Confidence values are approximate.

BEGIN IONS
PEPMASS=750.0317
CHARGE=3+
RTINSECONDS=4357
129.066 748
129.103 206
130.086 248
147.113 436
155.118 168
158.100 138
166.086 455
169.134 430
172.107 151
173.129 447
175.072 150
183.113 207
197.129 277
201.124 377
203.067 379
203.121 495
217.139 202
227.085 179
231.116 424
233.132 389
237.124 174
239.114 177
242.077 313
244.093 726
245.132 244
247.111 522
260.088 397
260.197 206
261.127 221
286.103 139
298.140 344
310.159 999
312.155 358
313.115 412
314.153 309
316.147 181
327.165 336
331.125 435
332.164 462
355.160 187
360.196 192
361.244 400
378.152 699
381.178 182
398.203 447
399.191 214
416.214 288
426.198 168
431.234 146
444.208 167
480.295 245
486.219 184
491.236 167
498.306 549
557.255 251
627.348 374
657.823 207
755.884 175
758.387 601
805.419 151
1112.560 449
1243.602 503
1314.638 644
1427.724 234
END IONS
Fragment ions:
| m/z | ion |
|---|---|
| 147.113 | y1 +K |
| 260.197 | y2 +I |
| 361.244 | y3 +T |
| 498.306 | y4 +H |
| 627.348 | y5 +E |
| 758.387 | y6 +M |
| 1112.560 | y7 +K[Biotin] |
| 1243.602 | y8 +M |
| 1314.638 | y9 +A |
| 657.823 | y9 2+ |
| 1427.724 | y10 +I |
| 129.066 | b2 +AG |
| 244.093 | b3 +D |
| 331.125 | b4 +S |
| 444.208 | b5 +L |
| 129.103 | y1-H2O |
| 130.086 | y1-NH3 |
| 480.295 | y4-H2O |
| 313.115 | b4-H2O |
| 426.198 | b5-H2O |
| 416.214 | a5 |
| 242.077 | int(GDS-H2O) |
| 260.088 | int(GDS) |
| 314.153 | int(SLM-H2O) |
| 332.164 | int(SLM) |
| 360.196 | int(VM[Oxidation]I) |
| 378.152 | int(MVM[Oxidation]) |
| 431.234 | int(SLMV) |
| 491.236 | int(LMVM[Oxidation]) |
| 557.255 | int(AMK[Biotin]) |
Best candidate: AGDSLMVM[Oxidation]IAMK[Biotin]MEHTIK (confidence 60%); else AGDSLM[Oxidation]VMIAMK[Biotin]MEHTIK (confidence 30%)
Localization is not certain.
Protein match: Methylcrotonoyl-CoA carboxylase subunit alpha, mitochondrial (MCCC1, Q96RQ3); Position in protein: 670-687; Protein's organism: Homo sapiens; Neutral mass: 2247.073 Da

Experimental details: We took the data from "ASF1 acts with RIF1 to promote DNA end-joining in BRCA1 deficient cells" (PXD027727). Source organism: Homo sapiens. Recorded for this sample: strain: HEK293T; material: cells; genotype: overexpression of SFB-tagged ASF1A; treatment: bait: SFB-ASF1A; extract: tandem affinity purification. The protease here was trypsin. Setup: Q Exactive HF, HCD.